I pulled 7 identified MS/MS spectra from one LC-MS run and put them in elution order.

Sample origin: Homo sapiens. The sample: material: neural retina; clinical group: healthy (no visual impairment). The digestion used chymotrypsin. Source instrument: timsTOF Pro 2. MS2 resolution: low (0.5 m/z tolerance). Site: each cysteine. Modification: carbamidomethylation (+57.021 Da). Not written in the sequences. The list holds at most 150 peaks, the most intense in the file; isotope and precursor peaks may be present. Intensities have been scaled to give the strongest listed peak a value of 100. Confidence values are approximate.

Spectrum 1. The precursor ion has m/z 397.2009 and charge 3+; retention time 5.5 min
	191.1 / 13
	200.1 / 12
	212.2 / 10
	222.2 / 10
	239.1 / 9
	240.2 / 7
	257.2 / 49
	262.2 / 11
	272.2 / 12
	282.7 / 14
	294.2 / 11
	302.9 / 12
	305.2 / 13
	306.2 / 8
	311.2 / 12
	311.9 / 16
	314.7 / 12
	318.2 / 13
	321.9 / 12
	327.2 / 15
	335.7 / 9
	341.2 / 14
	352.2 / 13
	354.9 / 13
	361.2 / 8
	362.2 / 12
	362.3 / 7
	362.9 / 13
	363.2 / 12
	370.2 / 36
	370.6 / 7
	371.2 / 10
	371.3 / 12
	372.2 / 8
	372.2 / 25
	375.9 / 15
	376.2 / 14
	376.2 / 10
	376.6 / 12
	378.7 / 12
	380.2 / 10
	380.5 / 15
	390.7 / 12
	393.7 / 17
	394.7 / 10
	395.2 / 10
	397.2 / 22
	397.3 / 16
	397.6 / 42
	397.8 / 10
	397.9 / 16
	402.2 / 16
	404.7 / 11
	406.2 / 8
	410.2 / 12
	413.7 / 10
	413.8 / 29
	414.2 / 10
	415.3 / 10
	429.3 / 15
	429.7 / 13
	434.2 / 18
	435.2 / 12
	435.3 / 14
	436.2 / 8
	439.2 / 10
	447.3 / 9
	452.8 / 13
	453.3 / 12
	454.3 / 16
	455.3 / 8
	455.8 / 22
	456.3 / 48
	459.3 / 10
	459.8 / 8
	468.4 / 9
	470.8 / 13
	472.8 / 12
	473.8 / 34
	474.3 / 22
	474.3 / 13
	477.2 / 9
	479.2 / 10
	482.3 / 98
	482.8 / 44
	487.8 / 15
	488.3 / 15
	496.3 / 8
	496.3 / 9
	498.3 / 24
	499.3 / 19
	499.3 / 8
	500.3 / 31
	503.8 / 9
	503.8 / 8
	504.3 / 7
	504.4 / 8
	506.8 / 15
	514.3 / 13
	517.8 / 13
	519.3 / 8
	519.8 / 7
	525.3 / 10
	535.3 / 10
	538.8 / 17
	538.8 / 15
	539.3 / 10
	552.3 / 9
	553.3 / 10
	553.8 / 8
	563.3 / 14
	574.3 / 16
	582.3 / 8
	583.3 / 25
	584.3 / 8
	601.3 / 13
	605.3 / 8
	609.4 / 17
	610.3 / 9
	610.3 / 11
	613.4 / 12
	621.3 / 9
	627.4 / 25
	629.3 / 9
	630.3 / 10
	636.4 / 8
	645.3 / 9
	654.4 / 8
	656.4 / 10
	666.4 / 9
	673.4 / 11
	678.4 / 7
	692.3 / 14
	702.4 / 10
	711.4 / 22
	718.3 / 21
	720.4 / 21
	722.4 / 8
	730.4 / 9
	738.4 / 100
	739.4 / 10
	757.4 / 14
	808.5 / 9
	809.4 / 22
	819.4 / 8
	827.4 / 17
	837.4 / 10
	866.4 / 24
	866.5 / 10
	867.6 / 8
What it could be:
  SKM(ox)AEEKLTH [99%]
Precursor mass error: -0.0 ppm
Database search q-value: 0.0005
Protein's organism: Homo sapiens
Order taken from the database: S1-K2
Peak identities:
mz,ion
257.2,y(2)
370.2,y(3)
378.7,y(6)^2+
414.2,y(7)^2+
434.2,b(4)
487.8,y(8)^2+
498.3,y(4)
517.8,b(9)^2+
563.3,b(5)
627.4,y(5)
692.3,b(6)
827.4,y(7)

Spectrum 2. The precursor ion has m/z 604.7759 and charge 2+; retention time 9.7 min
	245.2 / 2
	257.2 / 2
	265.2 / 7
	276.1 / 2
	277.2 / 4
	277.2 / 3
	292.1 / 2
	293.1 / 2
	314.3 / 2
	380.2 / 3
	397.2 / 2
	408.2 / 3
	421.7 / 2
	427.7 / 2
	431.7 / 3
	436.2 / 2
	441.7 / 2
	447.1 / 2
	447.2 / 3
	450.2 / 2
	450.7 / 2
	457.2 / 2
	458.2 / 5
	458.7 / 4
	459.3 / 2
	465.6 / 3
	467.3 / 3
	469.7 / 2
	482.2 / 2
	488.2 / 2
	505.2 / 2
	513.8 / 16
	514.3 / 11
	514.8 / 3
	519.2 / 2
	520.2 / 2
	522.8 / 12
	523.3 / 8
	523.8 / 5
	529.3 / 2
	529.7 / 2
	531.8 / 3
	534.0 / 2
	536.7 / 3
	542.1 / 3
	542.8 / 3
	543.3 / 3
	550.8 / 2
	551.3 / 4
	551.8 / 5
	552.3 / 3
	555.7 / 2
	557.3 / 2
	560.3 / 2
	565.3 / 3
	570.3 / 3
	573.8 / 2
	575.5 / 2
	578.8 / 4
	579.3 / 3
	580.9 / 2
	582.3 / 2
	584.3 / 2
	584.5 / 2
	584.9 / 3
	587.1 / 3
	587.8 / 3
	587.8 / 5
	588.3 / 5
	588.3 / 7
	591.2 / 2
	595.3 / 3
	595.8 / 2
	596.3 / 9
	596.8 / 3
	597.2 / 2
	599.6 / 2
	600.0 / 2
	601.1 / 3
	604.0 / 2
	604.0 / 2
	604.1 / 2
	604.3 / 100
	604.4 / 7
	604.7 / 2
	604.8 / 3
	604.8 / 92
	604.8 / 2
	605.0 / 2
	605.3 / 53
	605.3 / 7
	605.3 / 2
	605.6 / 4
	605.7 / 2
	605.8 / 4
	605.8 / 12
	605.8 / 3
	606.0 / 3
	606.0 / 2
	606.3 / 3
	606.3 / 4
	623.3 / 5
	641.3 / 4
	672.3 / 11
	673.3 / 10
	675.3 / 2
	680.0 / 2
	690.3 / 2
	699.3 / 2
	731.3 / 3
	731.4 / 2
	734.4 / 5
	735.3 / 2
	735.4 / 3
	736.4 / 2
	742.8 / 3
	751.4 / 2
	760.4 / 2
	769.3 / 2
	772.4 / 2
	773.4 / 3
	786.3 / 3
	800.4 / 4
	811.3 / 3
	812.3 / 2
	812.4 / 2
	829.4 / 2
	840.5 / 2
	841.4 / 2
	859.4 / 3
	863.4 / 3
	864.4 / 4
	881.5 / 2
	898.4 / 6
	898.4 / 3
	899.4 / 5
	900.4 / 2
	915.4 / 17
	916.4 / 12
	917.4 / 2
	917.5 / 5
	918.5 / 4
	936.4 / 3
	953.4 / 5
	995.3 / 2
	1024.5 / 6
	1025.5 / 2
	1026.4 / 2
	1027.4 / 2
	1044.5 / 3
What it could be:
  YEDKSGMSKY at M+1 [90%]
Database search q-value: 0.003
Protein's organism: Homo sapiens
Order taken from the database: G6-M7
Peak identities:
mz,ion
265.2,a(2)
397.2,y(3)
408.2,b(3)
458.2,y(8)^2+
513.8,b(9)^2+ or y(9)-H2O^2+
519.2,b(4)-NH3
522.8,y(9)^2+
623.3,b(5)
672.3,y(6)
800.4,y(7)
811.3,b(7)
898.4,b(8)
915.4,y(8)
916.4,y(8) iso1
1026.4,b(9)
1044.5,y(9)

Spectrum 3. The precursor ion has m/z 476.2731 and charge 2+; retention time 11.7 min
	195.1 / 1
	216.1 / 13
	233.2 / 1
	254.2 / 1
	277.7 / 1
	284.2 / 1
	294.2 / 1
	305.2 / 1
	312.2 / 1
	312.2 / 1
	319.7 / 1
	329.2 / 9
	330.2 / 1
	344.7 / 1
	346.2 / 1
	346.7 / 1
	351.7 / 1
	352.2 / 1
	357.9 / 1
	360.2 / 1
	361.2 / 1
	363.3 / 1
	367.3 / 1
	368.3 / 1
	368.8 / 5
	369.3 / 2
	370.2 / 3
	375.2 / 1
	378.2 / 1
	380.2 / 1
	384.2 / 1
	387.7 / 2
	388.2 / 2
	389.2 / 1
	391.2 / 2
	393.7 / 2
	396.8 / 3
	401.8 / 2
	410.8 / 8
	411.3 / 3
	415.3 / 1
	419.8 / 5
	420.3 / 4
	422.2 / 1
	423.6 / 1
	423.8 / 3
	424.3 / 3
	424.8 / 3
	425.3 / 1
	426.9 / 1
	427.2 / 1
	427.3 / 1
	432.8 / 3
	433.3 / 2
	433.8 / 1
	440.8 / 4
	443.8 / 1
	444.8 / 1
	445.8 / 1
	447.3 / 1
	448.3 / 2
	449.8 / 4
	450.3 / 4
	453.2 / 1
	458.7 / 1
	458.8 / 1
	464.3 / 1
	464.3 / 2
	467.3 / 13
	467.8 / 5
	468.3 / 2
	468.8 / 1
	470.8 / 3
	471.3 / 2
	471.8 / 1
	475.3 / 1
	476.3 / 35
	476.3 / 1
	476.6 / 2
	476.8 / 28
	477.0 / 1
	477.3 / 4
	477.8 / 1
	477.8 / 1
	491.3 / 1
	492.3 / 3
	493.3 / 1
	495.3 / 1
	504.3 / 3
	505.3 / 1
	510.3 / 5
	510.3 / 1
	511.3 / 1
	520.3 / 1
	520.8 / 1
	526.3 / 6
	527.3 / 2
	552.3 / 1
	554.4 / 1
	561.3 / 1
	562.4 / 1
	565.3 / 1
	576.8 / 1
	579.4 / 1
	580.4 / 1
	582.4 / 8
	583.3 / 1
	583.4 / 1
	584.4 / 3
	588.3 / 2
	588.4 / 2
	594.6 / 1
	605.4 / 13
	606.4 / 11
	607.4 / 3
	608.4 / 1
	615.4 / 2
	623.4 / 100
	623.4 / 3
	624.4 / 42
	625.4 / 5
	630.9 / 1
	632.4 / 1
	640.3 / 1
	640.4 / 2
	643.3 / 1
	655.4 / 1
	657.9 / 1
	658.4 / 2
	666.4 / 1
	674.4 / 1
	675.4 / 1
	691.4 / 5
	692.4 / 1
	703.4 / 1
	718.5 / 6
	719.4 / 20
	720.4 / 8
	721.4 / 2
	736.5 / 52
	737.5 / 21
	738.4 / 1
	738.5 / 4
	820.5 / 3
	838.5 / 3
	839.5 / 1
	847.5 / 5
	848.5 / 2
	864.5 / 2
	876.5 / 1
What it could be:
  SQLPRHTL [99%]
Precursor mass error: +2.0 ppm
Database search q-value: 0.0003
Protein's organism: Homo sapiens
Order taken from the database: none
Peak identities:
mz,ion
216.1,b(2)
329.2,b(3)
368.8,y(6)^2+
370.2,y(3)
410.8,b(7)^2+
432.8,y(7)^2+
467.3,prec-H2O^2+
526.3,y(4)
527.3,y(4) iso1
582.4,b(5)
583.3,b(5) iso1
605.4,y(5)-H2O
623.4,y(5)
691.4,a(6)
718.5,y(6)-H2O
719.4,b(6)
720.4,b(6) iso1
736.5,y(6)
737.5,y(6) iso1
820.5,b(7)
847.5,y(7)-NH3
848.5,y(7)-NH3 iso1
864.5,y(7)

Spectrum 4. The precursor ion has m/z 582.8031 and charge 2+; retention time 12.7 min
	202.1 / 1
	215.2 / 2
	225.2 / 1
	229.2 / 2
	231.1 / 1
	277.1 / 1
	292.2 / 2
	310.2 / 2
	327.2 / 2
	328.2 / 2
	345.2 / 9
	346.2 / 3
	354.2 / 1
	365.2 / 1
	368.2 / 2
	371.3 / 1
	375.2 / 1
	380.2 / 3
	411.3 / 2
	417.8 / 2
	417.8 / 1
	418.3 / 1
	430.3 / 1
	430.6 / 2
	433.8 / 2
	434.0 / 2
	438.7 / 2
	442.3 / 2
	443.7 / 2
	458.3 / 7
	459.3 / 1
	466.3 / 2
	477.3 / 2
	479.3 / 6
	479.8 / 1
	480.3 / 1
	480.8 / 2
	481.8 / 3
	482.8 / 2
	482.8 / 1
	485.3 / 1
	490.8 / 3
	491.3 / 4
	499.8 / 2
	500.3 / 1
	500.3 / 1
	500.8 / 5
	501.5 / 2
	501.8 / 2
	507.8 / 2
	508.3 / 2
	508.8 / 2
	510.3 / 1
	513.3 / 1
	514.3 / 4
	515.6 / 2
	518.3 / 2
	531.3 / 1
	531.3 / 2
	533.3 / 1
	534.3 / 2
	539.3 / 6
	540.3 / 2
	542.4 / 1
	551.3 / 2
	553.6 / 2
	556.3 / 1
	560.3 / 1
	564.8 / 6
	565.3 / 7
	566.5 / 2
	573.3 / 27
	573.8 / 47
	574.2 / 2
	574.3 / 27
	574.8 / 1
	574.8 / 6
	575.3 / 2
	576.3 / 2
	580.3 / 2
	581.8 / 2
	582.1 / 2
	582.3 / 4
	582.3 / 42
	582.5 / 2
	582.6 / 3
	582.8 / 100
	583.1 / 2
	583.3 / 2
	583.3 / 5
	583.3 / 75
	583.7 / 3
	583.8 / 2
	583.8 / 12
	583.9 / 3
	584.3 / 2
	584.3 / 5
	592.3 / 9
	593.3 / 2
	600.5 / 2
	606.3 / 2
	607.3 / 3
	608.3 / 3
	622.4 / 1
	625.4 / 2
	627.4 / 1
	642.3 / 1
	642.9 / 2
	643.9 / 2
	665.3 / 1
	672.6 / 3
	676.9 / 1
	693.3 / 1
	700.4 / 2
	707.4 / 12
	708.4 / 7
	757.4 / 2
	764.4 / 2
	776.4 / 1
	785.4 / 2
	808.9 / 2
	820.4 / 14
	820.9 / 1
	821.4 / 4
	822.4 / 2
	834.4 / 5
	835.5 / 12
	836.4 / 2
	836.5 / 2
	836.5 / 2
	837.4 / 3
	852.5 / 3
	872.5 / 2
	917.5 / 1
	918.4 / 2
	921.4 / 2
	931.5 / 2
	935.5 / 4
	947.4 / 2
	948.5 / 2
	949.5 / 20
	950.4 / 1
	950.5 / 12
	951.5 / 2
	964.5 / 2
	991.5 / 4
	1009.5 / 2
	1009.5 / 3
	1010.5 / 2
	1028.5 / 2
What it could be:
  SKELDLVSHH [99%]
Precursor mass error: -1.6 ppm
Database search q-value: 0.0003
Protein's organism: Homo sapiens
Order taken from the database: none
Peak identities:
mz,ion
327.2,b(3)-H2O
328.2,b(3)-NH3
345.2,b(3)
380.2,y(3)
430.3,a(4)
458.3,b(4)
459.3,b(4) iso1
479.3,y(4)
539.3,y(9)^2+
556.3,b(5)-NH3
573.3,b(5)
573.8,prec-H2O^2+
592.3,y(5)
593.3,y(5) iso1
707.4,y(6)
708.4,y(6) iso1
785.4,b(7)
820.4,y(7)
872.5,b(8)
931.5,y(8)-H2O
949.5,y(8)
950.4,y(8) iso1
991.5,b(9)-H2O
1009.5,b(9)
1010.5,b(9) iso1

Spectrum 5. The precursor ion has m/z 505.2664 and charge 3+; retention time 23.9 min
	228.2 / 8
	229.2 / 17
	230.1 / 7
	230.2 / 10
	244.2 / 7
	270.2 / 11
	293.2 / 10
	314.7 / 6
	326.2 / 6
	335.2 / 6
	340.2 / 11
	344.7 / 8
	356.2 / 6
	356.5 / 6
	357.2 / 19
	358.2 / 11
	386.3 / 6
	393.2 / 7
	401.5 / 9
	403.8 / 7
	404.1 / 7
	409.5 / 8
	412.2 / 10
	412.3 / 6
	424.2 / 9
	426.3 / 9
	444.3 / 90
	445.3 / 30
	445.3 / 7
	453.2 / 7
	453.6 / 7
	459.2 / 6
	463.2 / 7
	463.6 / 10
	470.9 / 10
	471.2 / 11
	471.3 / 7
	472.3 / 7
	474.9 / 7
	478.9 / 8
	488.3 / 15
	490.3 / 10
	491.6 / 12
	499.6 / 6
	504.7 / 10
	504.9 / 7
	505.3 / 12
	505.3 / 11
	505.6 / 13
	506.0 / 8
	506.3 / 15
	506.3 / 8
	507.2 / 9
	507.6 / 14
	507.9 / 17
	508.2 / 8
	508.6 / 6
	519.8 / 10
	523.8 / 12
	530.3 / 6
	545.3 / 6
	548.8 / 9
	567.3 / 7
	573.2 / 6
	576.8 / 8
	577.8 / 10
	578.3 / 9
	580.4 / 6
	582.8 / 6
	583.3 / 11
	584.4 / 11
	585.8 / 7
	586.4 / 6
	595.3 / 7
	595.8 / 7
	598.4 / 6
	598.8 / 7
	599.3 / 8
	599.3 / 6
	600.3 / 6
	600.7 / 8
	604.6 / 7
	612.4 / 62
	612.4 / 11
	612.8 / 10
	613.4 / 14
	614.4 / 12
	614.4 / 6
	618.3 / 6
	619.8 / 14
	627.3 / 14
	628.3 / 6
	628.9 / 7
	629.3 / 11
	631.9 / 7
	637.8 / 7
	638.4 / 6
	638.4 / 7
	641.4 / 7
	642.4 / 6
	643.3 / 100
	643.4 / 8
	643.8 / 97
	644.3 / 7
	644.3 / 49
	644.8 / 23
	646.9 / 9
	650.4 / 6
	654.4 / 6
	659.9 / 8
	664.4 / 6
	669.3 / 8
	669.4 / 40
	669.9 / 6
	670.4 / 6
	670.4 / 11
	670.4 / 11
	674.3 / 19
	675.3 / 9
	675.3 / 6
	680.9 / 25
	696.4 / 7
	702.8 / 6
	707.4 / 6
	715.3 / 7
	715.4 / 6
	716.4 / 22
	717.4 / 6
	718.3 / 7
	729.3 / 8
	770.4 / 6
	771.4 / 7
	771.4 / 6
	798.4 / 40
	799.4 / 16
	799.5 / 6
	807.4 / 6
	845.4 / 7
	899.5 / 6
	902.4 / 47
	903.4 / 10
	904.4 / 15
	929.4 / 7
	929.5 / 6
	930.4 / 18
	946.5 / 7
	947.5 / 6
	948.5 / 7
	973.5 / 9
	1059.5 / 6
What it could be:
  SRLSPAGEMKPMPL [99%]
Precursor mass error: -1.2 ppm
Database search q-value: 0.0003
Protein's organism: Homo sapiens
Order taken from the database: S1-R2, K10-P11, P13-L14
Peak identities:
mz,ion
229.2,y(2)
244.2,b(2)
293.2,y(5)^2+
340.2,b(3)-NH3
357.2,b(3)
426.3,b(4)-H2O
444.3,b(4)
445.3,b(4) iso1
577.8,b(11)^2+
584.4,a(6)
612.4,b(6)
643.3,b(12)^2+
669.4,b(7)
716.4,y(6)
717.4,y(6) iso1
798.4,b(8)
799.4,b(8) iso1
845.4,y(7)
902.4,y(8)
903.4,y(8) iso1
929.4,b(9)
973.5,y(9)

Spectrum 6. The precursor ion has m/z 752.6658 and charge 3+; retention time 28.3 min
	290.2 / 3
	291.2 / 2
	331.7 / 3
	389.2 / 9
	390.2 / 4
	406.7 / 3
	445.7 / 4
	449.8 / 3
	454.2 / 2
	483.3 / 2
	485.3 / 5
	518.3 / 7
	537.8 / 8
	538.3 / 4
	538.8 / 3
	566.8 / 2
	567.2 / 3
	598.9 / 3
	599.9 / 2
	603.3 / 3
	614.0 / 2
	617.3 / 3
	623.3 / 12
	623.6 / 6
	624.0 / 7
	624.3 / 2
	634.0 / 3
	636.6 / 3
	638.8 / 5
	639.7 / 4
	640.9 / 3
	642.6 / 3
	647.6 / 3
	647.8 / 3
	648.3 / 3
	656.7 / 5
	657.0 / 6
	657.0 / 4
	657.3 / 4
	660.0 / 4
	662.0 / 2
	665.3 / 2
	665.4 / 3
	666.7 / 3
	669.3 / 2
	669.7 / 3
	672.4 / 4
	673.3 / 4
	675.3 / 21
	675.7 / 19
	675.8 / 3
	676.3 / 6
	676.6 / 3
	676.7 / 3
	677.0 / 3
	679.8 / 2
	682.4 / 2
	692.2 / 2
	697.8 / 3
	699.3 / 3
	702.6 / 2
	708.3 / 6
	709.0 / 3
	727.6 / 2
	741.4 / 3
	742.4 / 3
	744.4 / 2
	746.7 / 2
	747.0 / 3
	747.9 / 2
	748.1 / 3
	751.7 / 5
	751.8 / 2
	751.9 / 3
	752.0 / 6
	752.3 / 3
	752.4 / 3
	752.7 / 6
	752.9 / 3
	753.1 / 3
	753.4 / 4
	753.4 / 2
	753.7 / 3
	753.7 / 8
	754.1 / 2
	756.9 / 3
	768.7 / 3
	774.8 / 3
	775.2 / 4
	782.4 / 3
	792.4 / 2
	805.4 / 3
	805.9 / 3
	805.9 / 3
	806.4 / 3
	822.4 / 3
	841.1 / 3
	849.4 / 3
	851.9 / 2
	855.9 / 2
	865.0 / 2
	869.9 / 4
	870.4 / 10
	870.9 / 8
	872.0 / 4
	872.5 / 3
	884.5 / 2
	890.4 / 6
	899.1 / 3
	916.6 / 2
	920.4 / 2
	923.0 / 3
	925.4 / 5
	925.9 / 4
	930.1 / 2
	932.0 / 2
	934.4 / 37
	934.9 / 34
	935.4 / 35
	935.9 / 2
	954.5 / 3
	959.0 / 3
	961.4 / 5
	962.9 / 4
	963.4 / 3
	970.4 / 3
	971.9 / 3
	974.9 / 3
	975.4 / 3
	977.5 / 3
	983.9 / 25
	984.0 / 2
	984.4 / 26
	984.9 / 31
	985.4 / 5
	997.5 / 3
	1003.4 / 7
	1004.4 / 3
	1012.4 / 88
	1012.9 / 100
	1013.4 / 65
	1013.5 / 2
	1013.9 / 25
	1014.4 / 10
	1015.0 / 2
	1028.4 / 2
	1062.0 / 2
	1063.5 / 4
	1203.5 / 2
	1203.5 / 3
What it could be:
  SEAREDMAALEKDYEEVGVD [99%]
Precursor mass error: -6.4 ppm
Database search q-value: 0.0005
Order taken from the database: S1-A3, R4-A8, K12-E15, V19-D20
Peak identities:
mz,ion
290.2,y(3)
389.2,y(4)
518.3,y(5)
537.8,b(10)^2+
623.3,b(16)^3+
675.7,b(18)^3+ or y(12)-NH3^2+
890.4,b(8)
934.4,b(16)^2+
961.4,b(9)
983.9,b(17)^2+
984.9,y(17)^2+
1012.9,b(18)^2+
1203.5,b(11)

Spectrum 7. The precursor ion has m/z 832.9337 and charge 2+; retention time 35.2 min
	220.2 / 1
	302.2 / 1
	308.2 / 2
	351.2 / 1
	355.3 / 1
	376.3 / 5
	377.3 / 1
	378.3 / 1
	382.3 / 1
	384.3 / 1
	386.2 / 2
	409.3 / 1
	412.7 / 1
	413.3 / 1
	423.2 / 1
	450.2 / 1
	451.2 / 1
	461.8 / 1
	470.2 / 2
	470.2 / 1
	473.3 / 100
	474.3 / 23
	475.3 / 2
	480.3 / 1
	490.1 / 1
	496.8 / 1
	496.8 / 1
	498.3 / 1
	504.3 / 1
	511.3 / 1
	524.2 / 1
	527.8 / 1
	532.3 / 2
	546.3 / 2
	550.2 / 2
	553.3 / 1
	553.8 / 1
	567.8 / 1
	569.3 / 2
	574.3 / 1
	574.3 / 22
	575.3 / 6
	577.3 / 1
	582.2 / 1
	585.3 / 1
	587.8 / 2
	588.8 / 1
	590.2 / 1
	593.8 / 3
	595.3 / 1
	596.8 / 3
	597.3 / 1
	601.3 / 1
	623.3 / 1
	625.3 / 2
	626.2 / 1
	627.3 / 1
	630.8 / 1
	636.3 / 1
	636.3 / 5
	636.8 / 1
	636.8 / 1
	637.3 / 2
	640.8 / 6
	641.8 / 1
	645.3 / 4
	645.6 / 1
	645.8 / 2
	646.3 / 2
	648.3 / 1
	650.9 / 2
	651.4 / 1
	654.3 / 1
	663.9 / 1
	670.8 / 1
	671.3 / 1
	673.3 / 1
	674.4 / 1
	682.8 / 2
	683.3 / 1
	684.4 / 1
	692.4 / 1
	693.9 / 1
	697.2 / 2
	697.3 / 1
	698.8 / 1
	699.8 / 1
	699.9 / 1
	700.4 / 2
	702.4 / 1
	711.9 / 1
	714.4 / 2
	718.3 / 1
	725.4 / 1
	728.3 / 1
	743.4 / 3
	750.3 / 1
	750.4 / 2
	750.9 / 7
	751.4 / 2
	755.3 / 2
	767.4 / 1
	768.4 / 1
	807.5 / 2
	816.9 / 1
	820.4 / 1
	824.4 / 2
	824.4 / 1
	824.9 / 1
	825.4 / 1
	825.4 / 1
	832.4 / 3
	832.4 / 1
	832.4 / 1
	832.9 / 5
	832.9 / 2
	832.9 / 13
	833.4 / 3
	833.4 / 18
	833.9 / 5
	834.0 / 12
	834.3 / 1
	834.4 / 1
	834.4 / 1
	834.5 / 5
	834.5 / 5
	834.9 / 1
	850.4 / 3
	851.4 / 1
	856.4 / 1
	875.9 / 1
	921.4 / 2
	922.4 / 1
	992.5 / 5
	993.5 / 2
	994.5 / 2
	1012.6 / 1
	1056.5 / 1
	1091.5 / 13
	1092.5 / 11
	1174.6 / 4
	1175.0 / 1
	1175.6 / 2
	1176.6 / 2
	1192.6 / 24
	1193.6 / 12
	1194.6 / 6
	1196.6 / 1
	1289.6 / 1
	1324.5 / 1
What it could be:
  SSHASPSPVAAVTPPLF [99%]
Precursor mass error: -2.5 ppm
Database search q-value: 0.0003
Protein's organism: Homo sapiens
Order taken from the database: S1-P8, P15-F17
Peak identities:
mz,ion
376.3,y(3)
377.3,y(3) iso1
473.3,y(4)
474.3,y(4) iso1
574.3,y(5)
575.3,y(5) iso1
596.8,b(13)^2+
636.3,b(7)-H2O
645.3,b(14)^2+
751.4,b(8)
850.4,b(9)
851.4,b(9) iso1
992.5,b(11)
993.5,b(11) iso1
1091.5,b(12)
1174.6,b(13)-H2O
1192.6,b(13)
1193.6,b(13) iso1